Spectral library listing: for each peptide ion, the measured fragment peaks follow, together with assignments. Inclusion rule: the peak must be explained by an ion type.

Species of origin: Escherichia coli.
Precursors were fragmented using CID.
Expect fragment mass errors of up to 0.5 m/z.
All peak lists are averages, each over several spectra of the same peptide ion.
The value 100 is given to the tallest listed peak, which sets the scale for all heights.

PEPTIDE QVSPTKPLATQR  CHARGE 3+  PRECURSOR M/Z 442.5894
(210.1, 3) b2-H2O
(227.9, 2) b2
(298.0, 2) b3-NH3
(303.0, 5) y2
(338.0, 16) y9 3+
(343.1, 28) y6 2+
(366.8, 10) y10 3+
(404.2, 5) y3
(407.1, 2) y7 2+
(436.5, 100) parent-H2O 3+
(475.1, 8) y4
(506.4, 12) y9 2+
(549.9, 36) y10 2+
(588.3, 2) y5
(623.2, 9) b6-H2O
(624.3, 2) b6-H2O 13C
(685.3, 10) y6
(686.4, 2) y6 13C
P(correct): 99%

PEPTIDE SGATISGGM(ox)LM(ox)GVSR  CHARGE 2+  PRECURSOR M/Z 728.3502
(262.3, 8) y2
(402.1, 4) a5
(412.3, 14) b5-H2O
(418.3, 14) y4
(430.3, 5) b5
(499.2, 10) b6-H2O
(517.1, 5) b6
(565.3, 9) y5
(570.3, 10) y11 2+
(620.8, 6) y12 2+
(678.3, 18) y6
(825.5, 6) y7
(873.4, 6) b10-H2O
(882.4, 16) y8
(883.4, 6) y8 13C
(939.2, 41) y9
(1020.5, 8) b11-H2O
(1026.3, 100) y10
(1027.4, 39) y10 13C
(1038.6, 6) b11
(1139.4, 10) y11
(1140.5, 4) y11 13C
(1176.4, 5) b13-H2O
(1177.5, 5) b13-NH3
(1194.4, 12) b13
(1195.4, 8) b13 13C
P(correct): 99%

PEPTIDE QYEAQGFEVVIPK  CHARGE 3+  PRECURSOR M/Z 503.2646
(244.2, 30) y2
(310.8, 11) b5 2+
(357.4, 39) y3
(412.9, 23) b7 2+
(416.6, 15) y7 2+
(444.8, 21) y8 2+
(456.3, 62) y4
(457.2, 10) y4 13C
(468.2, 12) b8-H2O 2+
(475.2, 11) b4-NH3
(477.3, 15) b8 2+
(518.0, 8) b9-H2O 2+
(526.8, 36) b9 2+
(555.3, 65) y5
(556.4, 13) y5 13C
(567.4, 14) b10-H2O 2+
(576.4, 100) b10 2+
(603.3, 11) b5-NH3
(620.2, 31) b5
(633.1, 29) b11 2+
(659.3, 9) b6-H2O
(677.2, 71) b6
(684.4, 96) y6
(685.5, 21) y6 13C
(824.3, 14) b7
(831.6, 8) y7
(888.6, 19) y8
(953.4, 17) b8
(954.5, 10) b8 13C
(1052.4, 10) b9
(1151.5, 8) b10
P(correct): 99%